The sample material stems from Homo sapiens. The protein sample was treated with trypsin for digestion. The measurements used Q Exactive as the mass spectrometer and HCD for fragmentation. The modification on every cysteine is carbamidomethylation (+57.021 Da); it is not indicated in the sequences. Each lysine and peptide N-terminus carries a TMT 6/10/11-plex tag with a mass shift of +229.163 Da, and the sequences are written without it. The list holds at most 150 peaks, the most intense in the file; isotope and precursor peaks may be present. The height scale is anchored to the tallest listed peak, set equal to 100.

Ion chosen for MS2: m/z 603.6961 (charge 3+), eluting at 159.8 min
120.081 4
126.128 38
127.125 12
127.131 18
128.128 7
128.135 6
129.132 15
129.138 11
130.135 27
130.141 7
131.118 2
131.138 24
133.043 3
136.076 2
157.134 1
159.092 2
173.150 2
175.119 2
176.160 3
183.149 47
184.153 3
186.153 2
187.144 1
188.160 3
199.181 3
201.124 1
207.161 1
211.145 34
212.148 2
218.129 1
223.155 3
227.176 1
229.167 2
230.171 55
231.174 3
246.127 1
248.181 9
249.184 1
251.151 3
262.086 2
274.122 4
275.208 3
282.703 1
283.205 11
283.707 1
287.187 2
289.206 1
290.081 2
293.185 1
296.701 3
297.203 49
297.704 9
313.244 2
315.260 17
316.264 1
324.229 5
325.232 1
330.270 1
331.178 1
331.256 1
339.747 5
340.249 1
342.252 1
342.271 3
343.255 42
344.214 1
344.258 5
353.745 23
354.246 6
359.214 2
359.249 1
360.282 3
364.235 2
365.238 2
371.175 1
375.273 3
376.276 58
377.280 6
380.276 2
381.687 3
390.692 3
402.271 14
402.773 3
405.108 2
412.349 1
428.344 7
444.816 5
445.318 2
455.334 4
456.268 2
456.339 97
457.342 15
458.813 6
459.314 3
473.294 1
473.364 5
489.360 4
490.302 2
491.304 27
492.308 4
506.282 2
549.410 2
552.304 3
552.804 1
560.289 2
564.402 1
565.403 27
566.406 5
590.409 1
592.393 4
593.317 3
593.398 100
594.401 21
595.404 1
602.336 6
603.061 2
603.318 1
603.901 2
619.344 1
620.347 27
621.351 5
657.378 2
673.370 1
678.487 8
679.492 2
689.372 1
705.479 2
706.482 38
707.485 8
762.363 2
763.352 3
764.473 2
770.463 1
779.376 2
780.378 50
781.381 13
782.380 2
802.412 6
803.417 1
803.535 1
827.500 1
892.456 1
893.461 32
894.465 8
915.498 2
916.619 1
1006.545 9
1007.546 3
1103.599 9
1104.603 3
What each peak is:
m/z 376.276: y(1) +K
m/z 491.304: y(2) +D
m/z 620.347: y(3) +E
m/z 780.378: y(4) +C
m/z 390.692: y(4) 2+
m/z 893.461: y(5) +L
m/z 1006.545: y(6) +L
m/z 1103.599: y(7) +P
m/z 552.304: y(7) 2+
m/z 343.255: b(1) +I
m/z 456.339: b(2) +L
m/z 593.398: b(3) +H
m/z 297.203: b(3) 2+
m/z 706.482: b(4) +L
m/z 353.745: b(4) 2+
m/z 803.535: b(5) +P
m/z 402.271: b(5) 2+
m/z 916.619: b(6) +L
m/z 458.813: b(6) 2+
m/z 359.249: y(1)-NH3
m/z 473.294: y(2)-H2O
m/z 602.336: y(3)-H2O
m/z 762.363: y(4)-H2O
m/z 763.352: y(4)-NH3
m/z 381.687: y(4)-H2O 2+
m/z 315.260: a(1)
m/z 428.344: a(2)
m/z 565.403: a(3)
m/z 678.487: a(4)
m/z 183.149: int(LP-CO)
m/z 199.181: int(LL-CO)
m/z 211.145: int(LP)
m/z 223.155: int(LH-CO)
m/z 227.176: int(LL)
m/z 246.127: int(LC-CO)
m/z 251.151: int(LH)
m/z 262.086: int(CE-CO)
m/z 274.122: int(LC)
m/z 290.081: int(CE)
m/z 324.229: int(LPL)
m/z 364.235: int(LHL)
m/z 405.108: int(CED)
m/z 133.043: imm(C(cam))
m/z 230.171: intact tag
m/z 126.128: reporter
m/z 127.125: reporter
m/z 127.131: reporter
m/z 128.128: reporter
m/z 128.135: reporter
m/z 129.132: reporter
m/z 129.138: reporter
m/z 130.135: reporter
m/z 130.141: reporter
m/z 131.138: reporter
m/z 184.153: int(LP-CO) isotope
m/z 212.148: int(LP) isotope
m/z 231.174: intact tag isotope
m/z 297.704: b(3) 2+ isotope
m/z 316.264: a(1) isotope
m/z 325.232: int(LPL) isotope
m/z 344.258: b(1) isotope
m/z 354.246: b(4) 2+ isotope
m/z 377.280: y(1) isotope
m/z 402.773: b(5) 2+ isotope
m/z 457.342: b(2) isotope
m/z 459.314: b(6) 2+ isotope
m/z 492.308: y(2) isotope
m/z 552.804: y(7) 2+ isotope
m/z 566.406: a(3) isotope
m/z 594.401: b(3) isotope
m/z 595.404: b(3) 2nd isotope
m/z 621.351: y(3) isotope
m/z 679.492: a(4) isotope
m/z 707.485: b(4) isotope
m/z 781.381: y(4) isotope
m/z 782.380: y(4) 2nd isotope
m/z 894.465: y(5) isotope
m/z 1007.546: y(6) isotope
m/z 1104.603: y(7) isotope
Peptide: ILHLPLLCEDK
ID confidence: confident
Competing matches: -
Monoisotopic mass: 1808.0636 Da; Protein: NHP2-like protein 1 (SNU13, P55769); Species: Homo sapiens; Precursor neutral mass: 1808.066 Da; Order taken from the database: none